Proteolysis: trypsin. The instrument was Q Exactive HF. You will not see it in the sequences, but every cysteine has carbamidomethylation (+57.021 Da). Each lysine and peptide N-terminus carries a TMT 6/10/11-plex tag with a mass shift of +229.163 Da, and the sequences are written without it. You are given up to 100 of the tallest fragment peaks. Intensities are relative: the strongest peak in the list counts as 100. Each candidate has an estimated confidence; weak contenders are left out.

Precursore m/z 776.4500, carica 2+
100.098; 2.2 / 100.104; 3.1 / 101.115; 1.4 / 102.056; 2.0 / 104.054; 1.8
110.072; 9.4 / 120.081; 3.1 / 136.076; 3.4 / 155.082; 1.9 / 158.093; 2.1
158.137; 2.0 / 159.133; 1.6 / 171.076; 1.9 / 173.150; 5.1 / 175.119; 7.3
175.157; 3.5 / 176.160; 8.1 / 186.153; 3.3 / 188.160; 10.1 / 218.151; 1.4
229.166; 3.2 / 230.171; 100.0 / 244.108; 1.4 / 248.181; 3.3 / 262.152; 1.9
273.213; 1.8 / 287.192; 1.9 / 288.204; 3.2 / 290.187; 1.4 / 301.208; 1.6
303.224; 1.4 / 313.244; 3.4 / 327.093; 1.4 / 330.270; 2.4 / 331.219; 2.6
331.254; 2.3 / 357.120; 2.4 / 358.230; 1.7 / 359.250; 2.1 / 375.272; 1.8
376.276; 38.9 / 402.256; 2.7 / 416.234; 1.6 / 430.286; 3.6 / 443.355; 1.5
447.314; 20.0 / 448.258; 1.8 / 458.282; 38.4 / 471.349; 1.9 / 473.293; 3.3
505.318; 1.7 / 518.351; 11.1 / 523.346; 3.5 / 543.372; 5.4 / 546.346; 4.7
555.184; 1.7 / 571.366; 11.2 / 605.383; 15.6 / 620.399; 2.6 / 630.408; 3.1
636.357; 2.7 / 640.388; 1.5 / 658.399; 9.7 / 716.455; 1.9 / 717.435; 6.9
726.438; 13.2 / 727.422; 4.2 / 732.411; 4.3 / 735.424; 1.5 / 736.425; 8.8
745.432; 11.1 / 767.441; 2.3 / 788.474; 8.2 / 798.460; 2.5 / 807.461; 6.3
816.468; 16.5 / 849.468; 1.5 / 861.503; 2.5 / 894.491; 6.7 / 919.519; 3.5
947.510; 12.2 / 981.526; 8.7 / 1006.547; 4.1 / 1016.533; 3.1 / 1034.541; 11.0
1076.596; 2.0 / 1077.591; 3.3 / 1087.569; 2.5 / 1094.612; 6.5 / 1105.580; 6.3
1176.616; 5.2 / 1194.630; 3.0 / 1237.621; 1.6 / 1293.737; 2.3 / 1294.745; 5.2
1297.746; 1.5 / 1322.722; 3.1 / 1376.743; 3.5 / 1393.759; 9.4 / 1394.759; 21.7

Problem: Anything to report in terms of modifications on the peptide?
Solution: No reportable modification.

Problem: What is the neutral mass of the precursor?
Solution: 1550.885 Da, which is the difference m/z − 1.00728 multiplied by 2.

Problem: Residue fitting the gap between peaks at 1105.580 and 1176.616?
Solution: Gap of 71.036 observed, consistent with residue mass 71.037 for alanine (A).

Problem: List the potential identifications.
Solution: DLMRTTGTAK, 0.90

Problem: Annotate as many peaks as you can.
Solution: [(376.276, "y(1)"), (447.314, "y(2)"), (605.383, "y(4)"), (1094.612, "y(8)"), (458.282, "b(2)"), (745.432, "b(4)"), (947.510, "b(6)"), (1105.580, "b(8)"), (1176.616, "b(9)"), (359.250, "y(1)-17"), (473.293, "y(7)-18^2"), (1076.596, "y(8)-18"), (1077.591, "y(8)-17"), (727.422, "b(4)-18"), (1087.569, "b(8)-18"), (430.286, "a(2)"), (919.519, "a(6)"), (767.441, "p-18^2"), (104.054, "immonium M"), (230.171, "intact tag")]

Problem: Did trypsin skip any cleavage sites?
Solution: Number missed: 1, directly after R4.

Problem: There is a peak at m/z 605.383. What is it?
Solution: The annotation at m/z 605.383 is y(4), which stands for the last 4 residues (GTAK), charge 1+.

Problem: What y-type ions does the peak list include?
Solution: y1, y2, y4 and y8.